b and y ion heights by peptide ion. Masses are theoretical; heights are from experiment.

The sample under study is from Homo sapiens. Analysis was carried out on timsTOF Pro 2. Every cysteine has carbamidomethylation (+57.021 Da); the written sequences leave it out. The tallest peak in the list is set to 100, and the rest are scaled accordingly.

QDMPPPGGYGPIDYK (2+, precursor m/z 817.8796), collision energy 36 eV
(244.093 65) [b(2)]
(310.176 33) [y(2)]
(375.133 53) [b(3)]
(425.203 21) [y(3)]
(472.186 76) [b(4)]
(569.239 44) [b(5)]
(692.361 30) [y(6)]
(723.313 40) [b(7)]
(780.334 30) [b(8)]
(855.425 19) [y(7)]
(912.446 19) [y(8)]
(943.398 49) [b(9)]
(969.468 9) [y(9)]
(1066.520 16) [y(10)]
(1163.573 100) [y(11)]
(1260.626 90) [y(12)]

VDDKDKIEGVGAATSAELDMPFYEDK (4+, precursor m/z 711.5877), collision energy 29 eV
(215.103 43) [b(2)]
(391.182 26) [y(3)]
(399.687 29) [y(6) 2+]
(465.207 38) [y(7) 2+]
(472.240 20) [b(8) 2+]
(522.721 51) [y(8) 2+]
(554.246 23) [y(4)]
(573.251 23) [b(5)]
(579.263 25) [y(9) 2+]
(614.314 24) [b(12) 2+]
(643.784 41) [y(10) 2+]
(649.833 24) [b(13) 2+]
(679.303 21) [y(11) 2+]
(700.357 36) [b(14) 2+]
(701.314 33) [y(5)]
(701.346 5) [b(6)]
(722.819 28) [y(12) 2+]
(743.873 21) [b(15) 2+]
(779.391 40) [b(16) 2+]
(798.367 100) [y(6)]
(843.913 62) [b(17) 2+]
(900.455 27) [b(18) 2+]
(929.407 33) [y(7)]
(943.473 13) [b(8)]
(957.968 23) [b(19) 2+]
(1000.495 10) [b(9)]
(1023.488 24) [b(20) 2+]
(1044.434 56) [y(8)]
(1099.563 4) [b(10)]
(1145.549 16) [b(22) 2+]
(1157.518 10) [y(9)]
(1286.561 5) [y(10)]
(1686.818 15) [b(17)]

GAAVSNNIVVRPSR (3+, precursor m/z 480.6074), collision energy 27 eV
(262.151 2) [y(2)]
(299.171 5) [b(4)]
(386.203 6) [b(5)]
(413.767 13) [y(7) 2+]
(470.788 5) [y(8) 2+]
(500.246 3) [b(6)]
(515.305 5) [y(4)]
(527.809 13) [y(9) 2+]
(571.325 100) [y(10) 2+]
(614.373 3) [y(5)]
(620.860 40) [y(11) 2+]
(633.352 9) [b(13) 2+]
(656.378 42) [y(12) 2+]
(691.897 5) [y(13) 2+]
(713.442 10) [y(6)]
(826.526 4) [y(7)]
(940.569 1) [y(8)]

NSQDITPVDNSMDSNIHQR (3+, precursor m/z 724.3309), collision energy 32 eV
(440.236 29) [y(3)]
(445.168 32) [b(4)]
(558.252 24) [b(5)]
(601.273 24) [y(10) 2+]
(658.786 41) [y(11) 2+]
(659.299 21) [b(6)]
(708.320 53) [y(12) 2+]
(754.395 25) [y(6)]
(756.352 56) [b(7)]
(756.847 100) [y(13) 2+]
(807.370 36) [y(14) 2+]
(863.912 35) [y(15) 2+]
(921.426 40) [y(16) 2+]
(934.908 50) [b(17) 2+]
(985.455 48) [y(17) 2+]
(1000.463 23) [y(8)]
(1087.495 6) [y(9)]
(1512.686 11) [y(13)]

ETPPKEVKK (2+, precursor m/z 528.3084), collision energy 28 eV
(275.208 73) [y(2)]
(728.466 86) [y(6)]
(781.409 100) [b(7)]
(825.519 72) [y(7)]
(909.504 48) [b(8)]

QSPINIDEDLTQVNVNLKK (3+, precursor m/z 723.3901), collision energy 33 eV
(216.098 38) [b(2)]
(275.208 49) [y(2)]
(313.151 14) [b(3)]
(388.292 29) [y(3)]
(407.761 26) [y(7) 2+]
(426.235 24) [b(4)]
(502.335 17) [y(4)]
(522.314 68) [y(9) 2+]
(540.278 21) [b(5)]
(578.856 25) [y(10) 2+]
(601.403 25) [y(5)]
(636.370 21) [y(11) 2+]
(653.362 68) [b(6)]
(700.891 49) [y(12) 2+]
(715.446 62) [y(6)]
(758.404 91) [y(13) 2+]
(768.389 25) [b(7)]
(814.515 38) [y(7)]
(814.946 100) [y(14) 2+]
(871.968 89) [y(15) 2+]
(897.431 12) [b(8)]
(928.510 25) [y(16) 2+]
(942.573 28) [y(8)]
(977.036 82) [y(17) 2+]
(1012.458 28) [b(9)]
(1020.552 23) [y(18) 2+]
(1043.621 33) [y(9)]
(1125.542 5) [b(10)]
(1156.705 21) [y(10)]
(1354.649 10) [b(12)]
(1453.717 30) [b(13)]
(1515.801 13) [y(13)]

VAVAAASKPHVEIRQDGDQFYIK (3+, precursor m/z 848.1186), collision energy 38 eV
(270.181 13) [b(3)]
(341.218 46) [b(4)]
(483.293 57) [b(6)]
(493.235 24) [y(8) 2+]
(698.387 58) [y(5)]
(698.420 57) [b(8)]
(779.447 15) [b(15) 2+]
(870.436 62) [y(7)]
(922.968 100) [y(15) 2+]
(922.984 61) [b(18) 2+]
(987.014 76) [b(19) 2+]
(987.016 66) [y(16) 2+]
(1030.532 74) [y(17) 2+]
(1060.548 53) [b(20) 2+]
(1066.050 53) [y(18) 2+]
(1101.569 90) [y(19) 2+]
(1137.087 75) [y(20) 2+]
(1142.079 100) [b(21) 2+]
(1160.642 11) [b(12)]
(1186.621 100) [y(21) 2+]
(1198.621 41) [b(22) 2+]
(1222.140 74) [y(22) 2+]
(1382.706 25) [y(11)]

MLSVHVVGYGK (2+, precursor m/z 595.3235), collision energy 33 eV
(332.164 47) [b(3)]
(367.198 35) [y(3)]
(424.219 41) [y(4)]
(523.287 100) [y(5)]
(568.291 16) [b(5)]
(622.356 19) [y(6)]
(667.360 27) [b(6)]
(759.415 35) [y(7)]
(823.449 31) [b(8)]
(945.515 82) [y(9)]
(1043.534 41) [b(10)]
(1058.599 25) [y(10)]

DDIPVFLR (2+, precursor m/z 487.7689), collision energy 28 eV
(231.061 2) [b(2)]
(288.203 3) [y(2)]
(344.145 2) [b(3)]
(435.271 9) [y(3)]
(441.198 4) [b(4)]
(534.340 8) [y(4)]
(540.266 4) [b(5)]
(631.393 100) [y(5)]
(744.477 7) [y(6)]
(859.504 1) [y(7)]

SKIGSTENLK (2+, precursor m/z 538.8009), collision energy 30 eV
(216.134 15) [b(2)]
(260.197 17) [y(2)]
(329.218 28) [b(3)]
(374.240 12) [y(3)]
(386.240 7) [b(4)]
(503.282 5) [y(4)]
(574.320 12) [b(6)]
(604.330 11) [y(5)]
(691.362 11) [y(6)]
(703.362 9) [b(7)]
(748.384 100) [y(7)]
(817.405 8) [b(8)]
(861.468 65) [y(8)]
(930.489 9) [b(9)]

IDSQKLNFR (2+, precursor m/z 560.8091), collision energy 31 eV
(229.118 44) [b(2)]
(436.230 44) [y(3)]
(549.314 88) [y(4)]
(572.304 38) [b(5)]
(677.409 100) [y(5)]
(685.388 7) [b(6)]
(799.431 7) [b(7)]
(805.468 16) [y(6)]
(892.500 44) [y(7)]
(1007.527 24) [y(8)]

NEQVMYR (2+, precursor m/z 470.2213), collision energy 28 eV
(244.093 63) [b(2)]
(338.182 82) [y(2)]
(469.223 96) [y(3)]
(471.220 100) [b(4)]
(568.291 65) [y(4)]
(602.260 31) [b(5)]
(696.350 90) [y(5)]
(825.392 22) [y(6)]

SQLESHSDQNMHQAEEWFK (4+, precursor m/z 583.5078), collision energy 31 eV
(294.181 89) [y(2)]
(480.261 100) [y(3)]
(660.296 74) [y(10) 2+]
(738.346 95) [y(5)]
(797.339 67) [b(14) 2+]
(809.383 56) [y(6)]
(926.382 68) [b(16) 2+]
(937.400 62) [y(15) 2+]
(937.441 51) [y(7)]
(1394.575 14) [b(12)]

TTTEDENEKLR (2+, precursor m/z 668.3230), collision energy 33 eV
(433.193 92) [b(4)]
(545.341 71) [y(4)]
(548.220 100) [b(5)]
(659.383 97) [y(5)]
(788.426 65) [y(6)]
(903.453 94) [y(7)]
(920.348 59) [b(8)]
(1032.496 36) [y(8)]
(1133.543 80) [y(9)]
(1161.527 17) [b(10)]
(1234.591 71) [y(10)]